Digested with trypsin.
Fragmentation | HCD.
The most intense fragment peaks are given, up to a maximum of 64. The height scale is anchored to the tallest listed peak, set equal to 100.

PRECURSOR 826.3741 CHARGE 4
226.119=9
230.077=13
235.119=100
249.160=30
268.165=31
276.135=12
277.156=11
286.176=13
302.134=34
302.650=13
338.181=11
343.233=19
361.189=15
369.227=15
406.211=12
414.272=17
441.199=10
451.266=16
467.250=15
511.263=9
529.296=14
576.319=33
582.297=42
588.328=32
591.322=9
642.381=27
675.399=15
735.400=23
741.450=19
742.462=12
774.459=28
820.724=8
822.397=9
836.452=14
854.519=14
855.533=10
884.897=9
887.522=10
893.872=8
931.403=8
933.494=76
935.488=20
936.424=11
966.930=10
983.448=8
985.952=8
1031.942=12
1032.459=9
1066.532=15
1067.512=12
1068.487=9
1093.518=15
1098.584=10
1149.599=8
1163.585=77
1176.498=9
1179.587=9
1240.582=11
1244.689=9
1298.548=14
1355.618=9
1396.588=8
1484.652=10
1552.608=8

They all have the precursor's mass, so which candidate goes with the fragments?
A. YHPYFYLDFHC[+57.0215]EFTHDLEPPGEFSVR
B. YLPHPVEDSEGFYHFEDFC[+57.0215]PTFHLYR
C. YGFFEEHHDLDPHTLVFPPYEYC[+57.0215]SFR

Answer: B, YLPHPVEDSEGFYHFEDFC[+57.0215]PTFHLYR. Matched ions (b and y): 0 for A, 20 for B and 0 for C.

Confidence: 99%
Assignments: a2+ = 249.160, b2+ = 277.156, y2+ = 338.181, PVED internal = 441.199, y3+ = 451.266, y7++ = 467.250, b4+ = 511.263, y4+ = 588.328, y5+ = 735.400, y6+ = 836.452, y13++ = 884.897, y22+++ = 931.403, y7+ = 933.494, b17++ = 1031.942, y16++ = 1068.487, y8+ = 1093.518, y18++ = 1176.498, y9+ = 1240.582, y20++ = 1298.548, y10+ = 1355.618, y22++ = 1396.588, y11+ = 1484.652